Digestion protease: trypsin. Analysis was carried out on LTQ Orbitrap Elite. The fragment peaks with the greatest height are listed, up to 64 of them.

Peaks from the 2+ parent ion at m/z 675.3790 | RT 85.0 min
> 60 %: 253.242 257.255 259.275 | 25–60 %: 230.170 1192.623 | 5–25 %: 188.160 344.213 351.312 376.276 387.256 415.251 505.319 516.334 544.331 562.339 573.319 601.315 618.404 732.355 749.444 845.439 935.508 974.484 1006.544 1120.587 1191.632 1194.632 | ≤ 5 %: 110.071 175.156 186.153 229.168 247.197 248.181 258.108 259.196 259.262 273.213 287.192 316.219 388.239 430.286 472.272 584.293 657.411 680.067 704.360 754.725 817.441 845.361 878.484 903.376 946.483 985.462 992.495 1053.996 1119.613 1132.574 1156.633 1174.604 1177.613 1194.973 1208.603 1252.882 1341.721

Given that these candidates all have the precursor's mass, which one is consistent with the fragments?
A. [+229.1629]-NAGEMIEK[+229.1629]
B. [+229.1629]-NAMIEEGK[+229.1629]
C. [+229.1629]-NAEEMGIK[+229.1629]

Result: A, [+229.1629]-NAGEMIEK[+229.1629]. The b and y ions that match come to 14 for A, 7 for B and 6 for C.

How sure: high
What each peak is: y1 = 376.276, y2 = 505.319, y3 = 618.404, y4 = 749.444, y5 = 878.484, y6 = 935.508, y7 = 1006.544, b1 = 344.213, b2 = 415.251, b3 = 472.272, b4 = 601.315, b5 = 732.355, b6 = 845.439, b7 = 974.484, b4-17 = 584.293, a1 = 316.219, a2 = 387.256, a4 = 573.319, a5 = 704.360, a6 = 817.441, a7 = 946.483, int(AGE) = 258.108, tag ion = 230.170